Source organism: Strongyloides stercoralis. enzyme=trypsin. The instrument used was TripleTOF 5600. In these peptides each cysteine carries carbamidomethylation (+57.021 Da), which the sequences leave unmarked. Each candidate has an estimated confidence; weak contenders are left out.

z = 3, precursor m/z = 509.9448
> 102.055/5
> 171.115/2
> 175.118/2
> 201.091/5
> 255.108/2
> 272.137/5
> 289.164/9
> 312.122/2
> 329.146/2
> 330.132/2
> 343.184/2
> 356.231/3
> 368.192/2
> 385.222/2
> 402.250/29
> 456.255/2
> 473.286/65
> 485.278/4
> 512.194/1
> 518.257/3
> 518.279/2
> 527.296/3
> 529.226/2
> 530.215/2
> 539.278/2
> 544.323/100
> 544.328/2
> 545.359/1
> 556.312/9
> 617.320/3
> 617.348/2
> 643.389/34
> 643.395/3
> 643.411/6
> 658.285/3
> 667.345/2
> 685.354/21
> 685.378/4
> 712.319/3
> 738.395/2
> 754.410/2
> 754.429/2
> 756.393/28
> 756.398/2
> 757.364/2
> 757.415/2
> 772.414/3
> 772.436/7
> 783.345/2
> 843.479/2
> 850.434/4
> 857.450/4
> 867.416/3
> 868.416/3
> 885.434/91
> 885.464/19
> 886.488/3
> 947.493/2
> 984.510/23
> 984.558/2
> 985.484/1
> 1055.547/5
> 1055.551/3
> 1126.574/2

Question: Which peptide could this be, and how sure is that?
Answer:
#1 KVQEAEAEVAALNR (confidence 0.99)

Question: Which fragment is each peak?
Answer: 175.12 y1 +R | 289.16 y2 +N | 402.25 y3 +L | 473.29 y4 +A | 544.32 y5 +A | 643.39 y6 +V | 772.44 y7 +E | 843.48 y8 +A | 356.23 b3 +KVQ | 485.28 b4 +E | 556.31 b5 +A | 685.35 b6 +E | 343.18 b6++ | 756.39 b7 +A | 885.43 b8 +E | 984.51 b9 +V | 1055.55 b10 +A | 1126.57 b11 +A | 272.14 y2-NH3 | 385.22 y3-NH3 | 456.26 y4-NH3 | 527.30 y5-NH3 | 754.43 y7-H2O | 539.28 b5-NH3 | 667.35 b6-H2O | 738.40 b7-H2O | 867.42 b8-H2O | 868.42 b8-NH3 | 171.12 internal VA | 312.12 internal EAE-H2O | 329.15 internal QEA | 330.13 internal EAE | 102.06 imm E

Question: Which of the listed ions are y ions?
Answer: y1, y2, y3, y4, y5, y6, y7 and y8.